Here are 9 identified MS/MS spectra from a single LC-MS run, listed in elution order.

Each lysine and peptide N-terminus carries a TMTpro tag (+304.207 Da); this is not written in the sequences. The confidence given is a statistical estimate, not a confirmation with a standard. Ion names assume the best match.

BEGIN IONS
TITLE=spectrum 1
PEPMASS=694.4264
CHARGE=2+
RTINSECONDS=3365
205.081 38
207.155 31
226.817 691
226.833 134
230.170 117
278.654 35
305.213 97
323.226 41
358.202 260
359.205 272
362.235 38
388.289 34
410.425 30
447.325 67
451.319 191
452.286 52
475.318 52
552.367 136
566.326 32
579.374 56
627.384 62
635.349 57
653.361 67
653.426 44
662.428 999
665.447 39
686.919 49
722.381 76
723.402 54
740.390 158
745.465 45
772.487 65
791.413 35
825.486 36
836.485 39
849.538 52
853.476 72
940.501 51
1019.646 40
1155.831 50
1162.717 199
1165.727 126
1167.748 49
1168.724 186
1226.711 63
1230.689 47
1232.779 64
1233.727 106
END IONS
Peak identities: p-CH4SO²⁺ = 662.43; y1 = 451.32; y2 = 552.37; cleaved tag = 305.21; a2 = 447.33; b5-CH4SO = 772.49; b4 = 723.40; y5-CH4SO = 849.54; b2 = 475.32; b5 = 836.49; y3 = 665.45; b1 = 362.24
Sequence: GLM[+15.9949]TITK
Match confidence: very likely, 90%
Molecular formula: C49[13C]14H112N10[15N]4O17S

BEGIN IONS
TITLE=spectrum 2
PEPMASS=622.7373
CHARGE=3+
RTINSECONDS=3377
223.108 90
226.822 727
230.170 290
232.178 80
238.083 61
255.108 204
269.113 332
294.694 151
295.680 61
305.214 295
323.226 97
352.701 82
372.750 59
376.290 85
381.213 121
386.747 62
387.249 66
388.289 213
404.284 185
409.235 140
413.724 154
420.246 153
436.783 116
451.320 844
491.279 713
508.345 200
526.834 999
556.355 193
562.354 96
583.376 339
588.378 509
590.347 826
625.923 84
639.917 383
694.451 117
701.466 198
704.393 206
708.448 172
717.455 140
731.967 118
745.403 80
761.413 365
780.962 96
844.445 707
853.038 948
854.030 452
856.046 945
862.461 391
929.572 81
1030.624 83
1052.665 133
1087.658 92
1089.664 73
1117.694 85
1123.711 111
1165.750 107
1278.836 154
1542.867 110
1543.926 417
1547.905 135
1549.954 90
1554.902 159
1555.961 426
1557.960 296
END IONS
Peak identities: b4²⁺ = 526.83; y1 = 451.32; y2 = 588.38; b6²⁺ = 639.92; b5²⁺ = 583.38; cleaved tag = 305.21; y3 = 701.47; b1 = 404.28; b7²⁺ = 708.45; b6 = 1278.84; y2²⁺ = 294.69; b4 = 1052.67; y7²⁺ = 731.97; b5 = 1165.75; a1 = 376.29; y6 = 1030.62; y5 = 929.57
Sequence: VKTDILHK
Match confidence: near certain, 99%
Molecular formula: C67[13C]21H151N15[15N]6O21

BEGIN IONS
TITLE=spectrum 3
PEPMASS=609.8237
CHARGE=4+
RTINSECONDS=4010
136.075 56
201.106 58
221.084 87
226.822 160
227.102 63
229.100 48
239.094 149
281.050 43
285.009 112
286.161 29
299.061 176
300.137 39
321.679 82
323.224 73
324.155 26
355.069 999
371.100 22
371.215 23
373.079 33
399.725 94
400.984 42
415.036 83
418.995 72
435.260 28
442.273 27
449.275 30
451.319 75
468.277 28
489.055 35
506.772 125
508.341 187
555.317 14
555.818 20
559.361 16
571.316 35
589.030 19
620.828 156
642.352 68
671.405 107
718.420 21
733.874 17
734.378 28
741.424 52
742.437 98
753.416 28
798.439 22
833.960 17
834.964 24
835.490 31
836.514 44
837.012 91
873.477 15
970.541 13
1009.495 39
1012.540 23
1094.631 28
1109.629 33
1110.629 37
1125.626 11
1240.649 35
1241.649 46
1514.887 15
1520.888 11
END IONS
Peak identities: y2 = 508.34; b9²⁺ = 620.83; b7²⁺ = 506.77; y3 = 671.41; y4 = 742.44; b5²⁺ = 399.73; b3²⁺ = 321.68; y1 = 451.32; b3 = 642.35; immonium Y = 136.08; b4 = 741.42; b9 iso1 = 1241.65; int. PMA = 300.14; b2 = 571.32; b9 = 1240.65; b2²⁺ = 286.16; b11²⁺ iso1 = 734.38; b1 = 442.27; int. PEP = 324.16; b7 = 1012.54; b4²⁺ = 371.22; b5 = 798.44; b11²⁺ = 733.87; y5 = 873.48; y6 = 970.54; b8 = 1125.63
Sequence: HEAVGVDLDPEPMAYGK
Match confidence: near certain, 99%
Molecular formula: C96[13C]14H172N22[15N]4O33S

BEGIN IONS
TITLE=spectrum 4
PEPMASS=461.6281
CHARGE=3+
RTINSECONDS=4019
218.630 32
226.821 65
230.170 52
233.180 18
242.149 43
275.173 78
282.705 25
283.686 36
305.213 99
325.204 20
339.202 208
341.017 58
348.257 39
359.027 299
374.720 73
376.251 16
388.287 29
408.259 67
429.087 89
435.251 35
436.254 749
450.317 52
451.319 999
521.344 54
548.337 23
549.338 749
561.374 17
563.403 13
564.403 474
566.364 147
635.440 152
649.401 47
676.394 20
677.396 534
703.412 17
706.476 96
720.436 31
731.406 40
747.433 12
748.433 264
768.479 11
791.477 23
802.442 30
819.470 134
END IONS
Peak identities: y1 = 451.32; b2 = 549.34; b1 = 436.25; b3 = 677.40; y2 = 564.40; b4 = 748.43; y3 = 635.44; b5 = 819.47; cleaved tag = 305.21; y4 = 706.48; a1 = 408.26; a2 = 521.34; a3 = 649.40; int. LQ = 242.15; b4-NH3 = 731.41; a4 = 720.44; b5-NH3 = 802.44; y2²⁺ = 282.71; a5 = 791.48
Sequence: MLQAAIK
Match confidence: near certain, 99%
Molecular formula: C50[13C]14H113N11[15N]4O15S

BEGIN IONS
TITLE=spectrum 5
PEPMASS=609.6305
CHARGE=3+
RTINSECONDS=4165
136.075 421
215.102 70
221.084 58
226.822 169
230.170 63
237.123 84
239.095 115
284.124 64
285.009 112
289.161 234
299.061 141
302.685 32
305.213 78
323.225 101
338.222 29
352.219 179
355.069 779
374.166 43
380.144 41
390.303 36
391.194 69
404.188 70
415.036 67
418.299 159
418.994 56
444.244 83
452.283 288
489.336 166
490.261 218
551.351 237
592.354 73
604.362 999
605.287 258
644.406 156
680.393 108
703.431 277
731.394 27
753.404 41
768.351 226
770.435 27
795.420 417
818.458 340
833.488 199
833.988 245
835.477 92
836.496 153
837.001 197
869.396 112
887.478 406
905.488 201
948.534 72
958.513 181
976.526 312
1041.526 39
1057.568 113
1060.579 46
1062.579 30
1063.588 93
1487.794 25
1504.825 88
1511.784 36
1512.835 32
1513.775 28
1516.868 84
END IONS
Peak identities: immonium Y = 136.08; b4 = 795.42; b1 = 452.28; y5 = 605.29; b2 = 551.35; y6 = 768.35; y4 = 490.26; y7 = 869.40; b3 = 680.39; y4-NH3²⁺ = 237.12; cleaved tag = 305.21; y3 = 391.19; y3-NH3 = 374.17; int. DYT = 380.14; b6-H2O = 1041.53
Sequence: FVEDYTYDVTDR
Match confidence: near certain, 99%
Molecular formula: C76[13C]7H120N16[15N]2O28

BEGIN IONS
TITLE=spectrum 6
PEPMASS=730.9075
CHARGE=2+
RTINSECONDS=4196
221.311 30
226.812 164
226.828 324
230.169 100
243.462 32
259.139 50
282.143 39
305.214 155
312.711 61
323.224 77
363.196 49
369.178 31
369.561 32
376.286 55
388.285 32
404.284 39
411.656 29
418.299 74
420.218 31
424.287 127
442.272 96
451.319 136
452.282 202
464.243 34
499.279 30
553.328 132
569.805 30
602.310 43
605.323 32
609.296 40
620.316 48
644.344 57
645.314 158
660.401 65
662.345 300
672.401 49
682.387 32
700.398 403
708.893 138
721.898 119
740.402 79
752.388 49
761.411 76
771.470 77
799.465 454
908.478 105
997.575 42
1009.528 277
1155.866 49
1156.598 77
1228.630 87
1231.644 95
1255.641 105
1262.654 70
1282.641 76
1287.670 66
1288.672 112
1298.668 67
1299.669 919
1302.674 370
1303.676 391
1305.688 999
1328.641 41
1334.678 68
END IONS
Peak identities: b4 = 799.47; b3 = 700.40; y6 = 662.35; y9 = 1009.53; b1 = 452.28; y6-NH3 = 645.31; cleaved tag = 305.21; b2 = 553.33; a1 = 424.29; p-H2O²⁺ = 721.90; y8 = 908.48; a4 = 771.47; y7 = 761.41; y2-NH3 = 259.14; a3 = 672.40; y3 = 363.20; y4 = 464.24; b3-H2O = 682.39
Sequence: FTFVPTTSTR
Match confidence: near certain, 99%
Molecular formula: C61[13C]7H106N14[15N]2O19

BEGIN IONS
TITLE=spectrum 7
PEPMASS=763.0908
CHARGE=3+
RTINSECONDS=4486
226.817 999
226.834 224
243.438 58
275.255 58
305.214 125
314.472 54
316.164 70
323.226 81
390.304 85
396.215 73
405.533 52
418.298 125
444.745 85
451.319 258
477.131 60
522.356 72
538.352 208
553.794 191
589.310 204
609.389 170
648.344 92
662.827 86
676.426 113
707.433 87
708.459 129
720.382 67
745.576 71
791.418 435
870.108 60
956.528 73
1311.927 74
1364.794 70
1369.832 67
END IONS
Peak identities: b5 = 791.42; y1 = 451.32; y2 = 538.35; y3 = 609.39; y4 = 708.46; cleaved tag = 305.21; int. APF = 316.16; b4 = 720.38
Sequence: ESQAAPFAAM[+15.9949]AALVASK
Match confidence: very likely, 90%
Molecular formula: C89[13C]14H169N21[15N]4O30S

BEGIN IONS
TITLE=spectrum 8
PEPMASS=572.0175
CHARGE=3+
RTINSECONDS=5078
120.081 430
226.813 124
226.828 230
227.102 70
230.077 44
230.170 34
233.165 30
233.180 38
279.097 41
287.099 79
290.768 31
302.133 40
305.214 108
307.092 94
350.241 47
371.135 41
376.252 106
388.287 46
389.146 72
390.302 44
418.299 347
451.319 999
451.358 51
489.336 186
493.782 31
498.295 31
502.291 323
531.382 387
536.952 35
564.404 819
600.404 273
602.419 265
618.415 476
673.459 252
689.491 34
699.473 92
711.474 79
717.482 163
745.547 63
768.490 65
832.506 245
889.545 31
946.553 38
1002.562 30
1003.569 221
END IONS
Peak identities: y1 = 451.32; y2 = 564.40; b3 = 618.42; immonium F = 120.08; b2 = 531.38; b1 = 418.30; b3-H2O = 600.40; b5 = 832.51; b7 = 1003.57; b4 = 717.48; cleaved tag = 305.21; b4-H2O = 699.47; int. DNG = 287.10; y3 = 711.47; y4 = 768.49; int. DN = 230.08; a1 = 390.30; int. SVD = 302.13; b6 = 946.55; a4 = 689.49
Sequence: LLSVDNGFLK
Match confidence: near certain, 99%
Molecular formula: C67[13C]14H134N14[15N]4O21

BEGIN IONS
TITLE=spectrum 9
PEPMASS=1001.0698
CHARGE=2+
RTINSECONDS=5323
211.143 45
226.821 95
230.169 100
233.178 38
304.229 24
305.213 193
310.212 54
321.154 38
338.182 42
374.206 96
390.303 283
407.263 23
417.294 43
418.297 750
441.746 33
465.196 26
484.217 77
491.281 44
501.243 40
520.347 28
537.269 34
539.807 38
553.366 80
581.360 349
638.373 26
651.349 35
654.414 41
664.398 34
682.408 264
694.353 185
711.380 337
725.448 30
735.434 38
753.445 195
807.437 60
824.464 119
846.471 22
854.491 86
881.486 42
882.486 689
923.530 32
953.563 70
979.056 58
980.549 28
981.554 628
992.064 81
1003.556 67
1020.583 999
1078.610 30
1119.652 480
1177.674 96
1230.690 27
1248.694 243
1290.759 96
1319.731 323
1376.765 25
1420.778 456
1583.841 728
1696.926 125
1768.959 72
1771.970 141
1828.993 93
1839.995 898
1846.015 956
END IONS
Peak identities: y8 = 1020.58; b1 = 418.30; y13 = 1583.84; b5 = 882.49; b6 = 981.55; y9 = 1119.65; y12 = 1420.78; b2 = 581.36; y5 = 711.38; y11 = 1319.73; a1 = 390.30; b3 = 682.41; y10 = 1248.69; b4 = 753.45; cleaved tag = 305.21; y5-NH3 = 694.35; y6 = 824.46; b8 = 1177.67; int. PLY = 374.21; b9 = 1290.76; a5 = 854.49; p-H2O²⁺ = 992.06; a2 = 553.37; y3-NH3 = 484.22; a6 = 953.56; y8-NH3 = 1003.56; y6-NH3 = 807.44; int. PVL = 310.21; int. LP = 211.14; y2 = 338.18; a3 = 654.41; y3 = 501.24; y2-NH3 = 321.15; b4-H2O = 735.43; b3-H2O = 664.40; int. PLYY = 537.27; y7 = 923.53; b7 = 1078.61; a4 = 725.45; int. PVLPL = 520.35; y10-H2O = 1230.69; int. YTAE = 465.20; int. PVLP = 407.26
Sequence: LYTAEVPVLPLYYR
Match confidence: near certain, 99%
Molecular formula: C91[13C]7H150N18[15N]2O24

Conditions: Derived from Bdellovibrio bacteriovorus HD100. Conditions of this sample: strain: HD100 and K-12 MG1655; material: cell pellet; genotype: wild type; medium: Ca/HEPES buffer. Digested with trypsin. Run on Orbitrap Fusion Lumos.